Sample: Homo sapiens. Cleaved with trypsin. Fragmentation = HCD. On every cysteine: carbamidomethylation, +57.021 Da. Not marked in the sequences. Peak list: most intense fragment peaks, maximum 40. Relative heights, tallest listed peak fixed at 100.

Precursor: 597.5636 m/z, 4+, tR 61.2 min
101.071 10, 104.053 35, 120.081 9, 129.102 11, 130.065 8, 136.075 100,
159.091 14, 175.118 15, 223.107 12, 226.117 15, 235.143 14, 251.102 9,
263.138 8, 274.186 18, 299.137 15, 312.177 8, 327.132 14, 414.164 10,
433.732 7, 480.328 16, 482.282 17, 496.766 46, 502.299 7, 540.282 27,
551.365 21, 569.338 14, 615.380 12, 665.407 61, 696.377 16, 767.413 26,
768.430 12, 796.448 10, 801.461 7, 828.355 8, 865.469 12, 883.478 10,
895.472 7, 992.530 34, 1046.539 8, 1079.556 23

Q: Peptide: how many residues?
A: 21 residues in total.

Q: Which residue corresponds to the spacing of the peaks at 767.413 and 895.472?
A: Observed 128.059, residue mass 128.059, matched to glutamine (Q).

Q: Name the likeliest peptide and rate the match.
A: RLPLANMSYYVSPQAVDAVHR
Match probability: 99%

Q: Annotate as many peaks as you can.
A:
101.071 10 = imm(Q), 104.053 35 = imm(M), 120.081 9 = unknown, 129.102 11 = unknown, 130.065 8 = unknown, 136.075 100 = imm(Y),
159.091 14 = unknown, 175.118 15 = y1, 223.107 12 = internal-SY-CO, 226.117 15 = internal-PQ, 235.143 14 = internal-YV-CO, 251.102 9 = internal-SY,
263.138 8 = internal-YV, 274.186 18 = unknown, 299.137 15 = internal-YY-CO, 312.177 8 = y2, 327.132 14 = internal-YY, 414.164 10 = internal-SYY,
433.732 7 = b8-NH3²⁺, 480.328 16 = b4, 482.282 17 = y4, 496.766 46 = y9²⁺, 502.299 7 = unknown, 540.282 27 = y10²⁺,
551.365 21 = b5, 569.338 14 = unknown, 615.380 12 = unknown, 665.407 61 = b6, 696.377 16 = y6, 767.413 26 = y7,
768.430 12 = unknown, 796.448 10 = b7, 801.461 7 = unknown, 828.355 8 = unknown, 865.469 12 = b8-H2O, 883.478 10 = b8,
895.472 7 = y8, 992.530 34 = y9, 1046.539 8 = b9, 1079.556 23 = y10